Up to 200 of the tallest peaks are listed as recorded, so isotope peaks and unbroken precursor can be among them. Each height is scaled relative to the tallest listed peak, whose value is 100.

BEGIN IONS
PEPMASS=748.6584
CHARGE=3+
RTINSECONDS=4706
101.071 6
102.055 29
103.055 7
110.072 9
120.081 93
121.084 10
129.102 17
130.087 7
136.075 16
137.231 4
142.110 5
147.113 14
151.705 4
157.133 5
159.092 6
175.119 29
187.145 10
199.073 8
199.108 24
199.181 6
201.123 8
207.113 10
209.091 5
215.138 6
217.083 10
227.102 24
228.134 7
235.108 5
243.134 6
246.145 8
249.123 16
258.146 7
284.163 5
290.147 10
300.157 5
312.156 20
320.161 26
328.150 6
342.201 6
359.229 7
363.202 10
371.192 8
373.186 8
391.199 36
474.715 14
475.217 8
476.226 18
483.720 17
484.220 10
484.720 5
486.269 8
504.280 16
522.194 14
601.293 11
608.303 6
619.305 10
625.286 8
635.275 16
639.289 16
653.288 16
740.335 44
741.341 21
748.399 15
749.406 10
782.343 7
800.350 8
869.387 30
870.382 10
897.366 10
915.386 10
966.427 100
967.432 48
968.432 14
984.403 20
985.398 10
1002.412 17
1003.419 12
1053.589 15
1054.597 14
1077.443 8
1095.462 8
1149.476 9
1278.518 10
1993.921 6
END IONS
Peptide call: EGSEHLFDSFEPETYWDR (almost certain)
Elemental formula: C101H134N24O35; Calculated monoisotopic mass: 2242.9443 Da; Precursor mass error: +4.0 ppm; Intensity explained: 68%; Cleavages seen: 12 of 17; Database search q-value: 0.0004; From protein: GATOR1 complex protein DEPDC5 (DEPDC5, O75140); Location: 1451-1468; Observed mass: 2242.953 Da; Order not shown by the fragments: E1-L6
Marked peaks: [(102.055, "a1"), (110.072, "immonium H"), (120.081, "immonium F"), (121.084, "immonium F isotope"), (136.075, "immonium Y"), (159.092, "immonium W"), (175.119, "y1"), (199.073, "internal-SE-H2O"), (199.108, "internal-EP-CO"), (207.113, "internal-SF-CO"), (209.091, "internal-EP-H2O"), (217.083, "internal-SE"), (227.102, "internal-EP"), (235.108, "internal-SF"), (290.147, "y2"), (328.150, "internal-PET"), (474.715, "y7-H2O(2+)"), (475.217, "y7-H2O(2+) isotope"), (476.226, "y3"), (483.720, "y7(2+)"), (484.220, "y7(2+) isotope"), (484.720, "y7(2+) 2nd isotope"), (522.194, "b5-H2O"), (635.275, "b6-H2O"), (639.289, "y4"), (653.288, "b6"), (740.335, "y5"), (741.341, "y5 isotope"), (782.343, "b7-H2O"), (800.350, "b7"), (869.387, "y6"), (870.382, "y6 isotope"), (897.366, "b8-H2O"), (915.386, "b8"), (966.427, "y7"), (967.432, "y7 isotope"), (968.432, "y7 2nd isotope"), (984.403, "b9-H2O"), (985.398, "b9-H2O isotope"), (1002.412, "b9"), (1003.419, "b9 isotope"), (1077.443, "y8-H2O"), (1095.462, "y8"), (1149.476, "b10"), (1278.518, "b11")]

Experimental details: Sample from Homo sapiens. The sample: strain: VCaP; material: prostate cancer cell line. Enzyme used for proteolysis: trypsin. Spectra were recorded on Q Exactive Plus using HCD fragmentation.